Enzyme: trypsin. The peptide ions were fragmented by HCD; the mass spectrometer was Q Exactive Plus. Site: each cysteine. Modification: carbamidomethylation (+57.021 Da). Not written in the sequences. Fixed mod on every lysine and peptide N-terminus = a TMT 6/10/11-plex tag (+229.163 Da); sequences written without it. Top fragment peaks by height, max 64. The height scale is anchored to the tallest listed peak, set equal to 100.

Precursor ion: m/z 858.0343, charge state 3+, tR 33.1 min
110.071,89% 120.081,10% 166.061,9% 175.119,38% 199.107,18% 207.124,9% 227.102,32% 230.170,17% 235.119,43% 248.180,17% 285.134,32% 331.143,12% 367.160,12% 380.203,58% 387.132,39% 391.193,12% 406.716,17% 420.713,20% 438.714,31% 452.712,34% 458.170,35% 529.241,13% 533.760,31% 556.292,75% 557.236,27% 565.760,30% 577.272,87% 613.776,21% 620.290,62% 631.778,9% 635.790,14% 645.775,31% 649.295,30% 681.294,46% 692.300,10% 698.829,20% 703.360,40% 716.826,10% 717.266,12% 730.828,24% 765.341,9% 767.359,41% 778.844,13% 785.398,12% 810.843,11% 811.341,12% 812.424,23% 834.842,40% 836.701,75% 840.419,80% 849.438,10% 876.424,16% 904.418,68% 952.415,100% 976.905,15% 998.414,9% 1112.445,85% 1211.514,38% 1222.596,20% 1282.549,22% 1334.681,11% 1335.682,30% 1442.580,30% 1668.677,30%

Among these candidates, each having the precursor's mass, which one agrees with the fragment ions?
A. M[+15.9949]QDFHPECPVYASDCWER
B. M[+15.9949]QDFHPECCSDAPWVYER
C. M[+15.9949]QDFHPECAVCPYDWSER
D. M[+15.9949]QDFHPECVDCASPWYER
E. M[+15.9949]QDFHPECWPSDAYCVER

Chosen: C (M[+15.9949]QDFHPECAVCPYDWSER). Matched b and y ions stand at 12 for A, 13 for B, 22 for C, 12 for D and 12 for E.

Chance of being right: 99%
Peak annotations:
- imm(H), 110.071
- imm(F), 120.081
- y1, 175.119
- internal PE-CO, 199.107
- internal HP-CO, 207.124
- internal PE, 227.102
- cleaved tag, 230.170
- internal HP, 235.119
- internal FH, 285.134
- internal CAV, 331.143
- internal PEC, 387.132
- y3, 391.193
- b5 2+, 452.712
- internal PECA, 458.170
- b3-CH4SO, 556.292
- internal PECAV, 557.236
- b7 2+, 565.760
- y4, 577.272
- b3, 620.290
- b8 2+, 645.775
- b9 2+, 681.294
- y5, 692.300
- b4-CH4SO, 703.360
- internal PECAVC, 717.266
- b10 2+, 730.828
- b4, 767.359
- b11 2+, 810.843
- b11 2+ isotope, 811.341
- y13 2+, 834.842
- precursor-CH4SO 3+, 836.701
- b5-CH4SO, 840.419
- a5, 876.424
- b5, 904.418
- y7, 952.415
- y15 2+, 976.905
- b14 2+, 998.414
- y8, 1112.445
- y9, 1211.514
- y10, 1282.549
- y11, 1442.580
- y13, 1668.677